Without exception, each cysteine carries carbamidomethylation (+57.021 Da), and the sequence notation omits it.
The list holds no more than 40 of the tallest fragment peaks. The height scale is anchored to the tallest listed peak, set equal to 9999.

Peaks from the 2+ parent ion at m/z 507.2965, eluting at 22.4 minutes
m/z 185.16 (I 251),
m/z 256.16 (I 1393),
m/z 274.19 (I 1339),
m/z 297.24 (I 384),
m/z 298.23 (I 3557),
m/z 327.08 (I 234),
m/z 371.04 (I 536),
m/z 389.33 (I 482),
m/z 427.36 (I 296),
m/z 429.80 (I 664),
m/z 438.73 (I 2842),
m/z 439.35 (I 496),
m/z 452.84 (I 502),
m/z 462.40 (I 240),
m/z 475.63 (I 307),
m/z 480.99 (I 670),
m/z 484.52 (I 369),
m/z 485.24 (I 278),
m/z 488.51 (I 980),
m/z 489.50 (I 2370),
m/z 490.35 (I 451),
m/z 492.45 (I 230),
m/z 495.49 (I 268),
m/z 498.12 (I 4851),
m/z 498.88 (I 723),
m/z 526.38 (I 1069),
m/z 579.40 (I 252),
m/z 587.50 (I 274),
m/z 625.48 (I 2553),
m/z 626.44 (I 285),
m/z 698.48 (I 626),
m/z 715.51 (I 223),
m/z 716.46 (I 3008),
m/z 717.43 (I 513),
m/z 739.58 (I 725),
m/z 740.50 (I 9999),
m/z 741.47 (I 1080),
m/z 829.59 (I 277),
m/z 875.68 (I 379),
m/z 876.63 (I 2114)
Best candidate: HK[+8.0142]DVVELR[+10.0083] (confidence 99%)
Elemental formula: C31[13C]12H74N8[15N]6O13
Calculated monoisotopic mass: 1012.5784 Da
Explained intensity: 79%
Organism: Staphylococcus aureus
Measured neutral mass: 1012.578 Da
Fragment ions:
mz,ion
185.16,y1
298.23,y2
427.36,y3
526.38,y4
625.48,y5
740.50,y6
876.63,y7
438.73,y7 2+
274.19,b2
389.33,b3
488.51,b4
587.50,b5
716.46,b6
829.59,b7
256.16,b2-H2O
698.48,b6-H2O
498.12,p-H2O 2+
626.44,y5 iso1
717.43,b6 iso1
741.47,y6 iso1

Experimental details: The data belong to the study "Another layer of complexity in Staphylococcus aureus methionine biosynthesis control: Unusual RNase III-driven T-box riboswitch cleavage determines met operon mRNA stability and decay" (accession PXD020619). Source organism: Staphylococcus aureus subsp. aureus str. Newman. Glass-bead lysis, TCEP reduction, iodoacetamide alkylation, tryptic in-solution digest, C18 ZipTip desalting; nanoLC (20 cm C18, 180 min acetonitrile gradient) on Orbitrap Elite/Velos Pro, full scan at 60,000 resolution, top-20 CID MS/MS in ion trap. The protease used was trypsin. Note that fragmentation was by CID. Fragment masses are of low resolution, good to about 0.5 m/z.